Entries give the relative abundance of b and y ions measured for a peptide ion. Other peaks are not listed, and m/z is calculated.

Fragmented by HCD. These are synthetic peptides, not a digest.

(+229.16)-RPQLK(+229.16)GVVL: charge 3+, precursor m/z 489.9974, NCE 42
132.102	531	y(1)+
193.639	312	b(1)++
231.170	781	y(2)+
242.166	156	b(2)++
306.195	156	b(3)++
362.737	62	b(4)++
386.271	999	b(1)+
387.260	156	y(4)+
483.324	749	b(2)+
541.860	687	y(8)++
569.877	718	b(6)++
619.411	562	b(7)++
724.467	374	b(4)+
744.518	219	y(5)+
857.602	62	y(6)+
1082.714	187	y(8)+

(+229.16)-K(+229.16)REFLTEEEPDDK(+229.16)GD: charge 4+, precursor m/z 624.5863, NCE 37
134.045	120	y(1)+
191.066	120	y(2)+
291.529	10	b(3)+++
294.218	10	b(1)++
340.552	40	b(4)+++
372.268	50	b(2)++
378.246	30	b(5)+++
411.929	120	b(6)+++
436.790	80	b(3)++
438.219	679	y(6)++
454.943	440	b(7)+++
497.957	609	b(8)+++
510.324	100	b(4)++
540.971	350	b(9)+++
548.324	639	y(3)+
566.866	120	b(5)++
573.322	30	b(10)+++
587.428	20	b(1)+
617.390	210	b(6)++
663.351	549	y(4)+
681.911	819	b(7)++
746.432	999	b(8)++
769.093	20	b(13)+++
778.378	609	y(5)+
810.953	529	b(9)++
859.480	30	b(10)++
875.431	559	y(6)+
916.993	20	b(11)++
974.507	30	b(12)++
1004.473	10	y(7)+

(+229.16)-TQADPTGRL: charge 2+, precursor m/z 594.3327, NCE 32
331.218	40	b(1)+
459.276	30	b(2)+
528.785	50	b(8)++
530.314	30	b(3)+
543.325	949	y(5)+
645.341	999	b(4)+
843.441	20	b(6)+
857.448	20	y(8)+
900.462	10	b(7)+

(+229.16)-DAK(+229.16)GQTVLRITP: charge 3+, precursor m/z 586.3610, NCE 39
116.071	589	y(1)+
217.118	310	y(2)+
345.197	659	b(1)+
387.250	210	b(3)++
415.760	130	b(4)++
416.234	100	b(2)+
479.790	440	b(5)++
486.303	70	y(4)+
530.314	879	b(6)++
579.848	999	b(7)++
599.388	70	y(5)+
636.390	450	b(8)++
671.424	80	y(10)++
698.456	80	y(6)+
706.943	529	y(11)++
714.440	40	b(9)++
799.504	120	y(7)+
821.506	20	b(11)++
927.562	30	y(8)+
984.584	100	y(9)+
1158.688	20	b(7)+

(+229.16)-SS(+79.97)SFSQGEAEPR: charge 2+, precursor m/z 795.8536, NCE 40
175.119	290	y(1)+
272.172	999	y(2)+
317.202	140	b(1)+
472.251	120	y(4)+
658.315	60	y(6)+
718.301	20	b(4)+
786.374	30	y(7)+
873.406	50	y(8)+
1107.506	60	y(10)+

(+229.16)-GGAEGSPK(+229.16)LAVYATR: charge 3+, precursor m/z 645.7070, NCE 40
175.119	999	y(1)+
276.167	90	y(2)+
287.192	130	b(1)+
344.213	100	b(2)+
347.204	110	y(3)+
415.250	210	b(3)+
510.267	210	y(4)+
544.293	380	b(4)+
571.832	619	b(8)++
601.314	330	b(5)+
609.336	150	y(5)+
624.387	390	y(9)++
628.374	410	b(9)++
663.893	929	b(10)++
667.903	80	y(10)++
680.373	300	y(6)+
688.346	500	b(6)+
696.414	290	y(11)++
713.427	490	b(11)++
760.935	90	y(12)++
793.457	230	y(7)+
794.959	180	b(12)++
796.454	50	y(13)++
824.965	70	y(14)++
830.477	140	b(13)++
881.001	310	b(14)++
1247.767	150	y(9)+
1391.821	70	y(11)+

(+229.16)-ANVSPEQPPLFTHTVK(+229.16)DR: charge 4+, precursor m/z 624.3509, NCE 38
175.119	270	y(1)+
290.146	20	y(2)+
415.250	320	b(2)+
424.264	20	y(5)++
481.615	140	y(10)+++
492.793	60	y(6)++
513.966	250	y(11)+++
514.319	649	b(3)+
543.317	110	y(7)++
601.351	999	b(4)+
616.851	200	y(8)++
647.404	30	y(3)+
673.393	150	y(9)++
698.403	10	b(5)+
721.919	729	y(10)++
746.472	20	y(4)+
770.446	849	y(11)++
827.446	230	b(6)+
834.475	10	y(12)++
847.520	40	y(5)+
898.996	10	y(13)++
947.523	30	y(14)++
955.505	110	b(7)+
984.579	40	y(6)+
1085.626	40	y(7)+
1232.695	20	y(8)+
1442.832	20	y(10)+

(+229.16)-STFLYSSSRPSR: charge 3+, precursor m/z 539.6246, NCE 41
175.119	310	y(1)+
258.156	20	y(4)++
262.151	20	y(2)+
301.672	40	y(5)++
317.202	110	b(1)+
345.188	40	y(6)++
359.204	370	y(3)+
388.704	40	y(7)++
418.250	450	b(2)+
470.236	70	y(8)++
515.305	10	y(4)+
526.778	40	y(9)++
565.318	999	b(3)+
600.312	80	y(10)++
629.835	40	b(9)++
650.836	100	y(11)++
678.402	619	b(4)+
689.369	30	y(6)+
721.878	80	b(11)++
776.401	90	y(7)+
841.466	90	b(5)+
928.498	30	b(6)+
939.464	100	y(8)+
1015.530	20	b(7)+
1052.548	40	y(9)+
1102.562	10	b(8)+
1199.617	20	y(10)+
1258.663	20	b(9)+

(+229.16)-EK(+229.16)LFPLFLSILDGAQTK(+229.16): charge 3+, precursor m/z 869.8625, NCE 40
358.739	70	b(2)++
359.213	40	b(1)+
376.276	240	y(1)+
415.281	220	b(3)++
477.323	310	y(2)+
488.815	889	b(4)++
537.342	300	b(5)++
593.884	999	b(6)++
605.382	180	y(3)+
667.418	679	b(7)++
676.419	100	y(4)+
716.471	110	b(2)+
723.960	260	b(8)++
733.441	440	y(5)+
767.476	190	b(9)++
829.555	170	b(3)+
848.468	340	y(6)+
961.552	260	y(7)+
976.623	340	b(4)+
1073.676	20	b(5)+
1074.636	60	y(8)+
1161.668	110	y(9)+
1186.760	110	b(6)+
1274.752	30	y(10)+
1333.828	70	b(7)+
1421.820	10	y(11)+
1446.912	20	b(8)+
1533.944	20	b(9)+

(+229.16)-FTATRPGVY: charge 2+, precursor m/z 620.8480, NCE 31
182.081	176	y(1)+
281.150	88	y(2)+
377.239	450	b(1)+
403.740	999	b(5)++
435.224	516	y(4)+
478.286	198	b(2)+
480.777	132	b(7)++
530.311	560	b(8)++
549.323	340	b(3)+
591.325	209	y(5)+
650.371	307	b(4)+
692.373	132	y(6)+
763.410	296	y(7)+
806.472	187	b(5)+
864.457	922	y(8)+

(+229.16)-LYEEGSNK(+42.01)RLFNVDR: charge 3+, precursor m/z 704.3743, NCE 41
175.119	999	y(1)+
290.146	70	y(2)+
343.254	270	b(1)+
389.214	40	y(3)+
503.257	70	y(4)+
506.318	130	b(2)+
545.312	20	y(8)++
596.806	10	b(8)++
635.360	110	b(3)+
650.326	90	y(5)+
674.360	40	y(11)++
674.857	70	b(9)++
738.881	20	y(12)++
763.410	90	y(6)+
764.403	80	b(4)+
803.403	10	y(13)++
804.933	10	b(11)++
821.424	40	b(5)+
861.954	40	b(12)++
884.934	30	y(14)++
908.456	20	b(6)+
969.002	30	b(14)++
1022.499	30	b(7)+
1192.605	10	b(8)+

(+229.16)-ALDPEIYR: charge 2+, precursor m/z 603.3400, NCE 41
175.119	350	y(1)+
301.207	200	b(1)+
338.182	50	y(2)+
414.291	130	b(2)+
451.266	160	y(3)+
529.318	739	b(3)+
626.371	40	b(4)+
677.362	999	y(5)+
755.414	270	b(5)+
868.498	40	b(6)+
905.473	10	y(7)+

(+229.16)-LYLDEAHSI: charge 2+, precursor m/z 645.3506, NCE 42
110.071	999	immonium H
132.102	10	y(1)+
219.134	20	y(2)+
343.254	180	b(1)+
356.193	40	y(3)+
506.318	150	b(2)+
619.402	70	b(3)+
734.429	330	b(4)+
863.471	250	b(5)+
934.508	100	b(6)+

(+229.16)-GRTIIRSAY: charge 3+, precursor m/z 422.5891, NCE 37
182.081	928	y(1)+
222.150	535	b(2)++
253.118	107	y(2)+
272.674	143	b(3)++
287.192	250	b(1)+
329.216	820	b(4)++
385.758	357	b(5)++
443.293	357	b(2)+
463.809	71	b(6)++
496.251	392	y(4)+
544.340	36	b(3)+
609.336	999	y(5)+
657.424	36	b(4)+
722.420	357	y(6)+
770.509	36	b(5)+
823.467	285	y(7)+